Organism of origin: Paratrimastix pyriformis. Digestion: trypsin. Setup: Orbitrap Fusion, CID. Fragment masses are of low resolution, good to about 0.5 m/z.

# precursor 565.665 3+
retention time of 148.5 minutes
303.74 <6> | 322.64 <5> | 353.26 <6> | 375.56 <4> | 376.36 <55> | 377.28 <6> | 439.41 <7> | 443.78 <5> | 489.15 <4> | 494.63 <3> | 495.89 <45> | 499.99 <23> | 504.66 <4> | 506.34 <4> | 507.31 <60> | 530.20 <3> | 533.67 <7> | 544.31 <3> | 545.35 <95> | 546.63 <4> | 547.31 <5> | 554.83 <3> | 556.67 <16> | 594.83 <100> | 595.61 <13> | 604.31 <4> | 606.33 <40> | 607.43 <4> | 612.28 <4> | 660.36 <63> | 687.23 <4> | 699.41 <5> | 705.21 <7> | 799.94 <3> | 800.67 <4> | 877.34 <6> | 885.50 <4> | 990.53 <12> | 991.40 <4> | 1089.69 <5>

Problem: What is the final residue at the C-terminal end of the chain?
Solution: Lysine [K].

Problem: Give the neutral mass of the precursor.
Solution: M = (m/z − 1.00728) × 3 = 1693.973 Da.

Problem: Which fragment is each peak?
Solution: 594.83 -> b8++ | 545.35 -> b7++ | 660.36 -> b9++ | 507.31 -> y2 | 376.36 -> y1 | 495.89 -> b6++ | 606.33 -> y3 | 990.53 -> b6 | 439.41 -> b5++ | 877.34 -> b5 | 377.28 -> y1 iso1 | 353.26 -> y4++ | 303.74 -> y3++ | 1089.69 -> b7 | 506.34 -> b2 | 991.40 -> b6 iso1

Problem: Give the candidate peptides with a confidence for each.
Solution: [TMT6plex]-EFEELLVVMK[TMT6plex] (prob. 99%)

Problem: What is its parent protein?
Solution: Ribonucleases P/MRP protein subunit RPP40 (PAPYR_2022, A0ABQ8URI4), residues 32 to 41.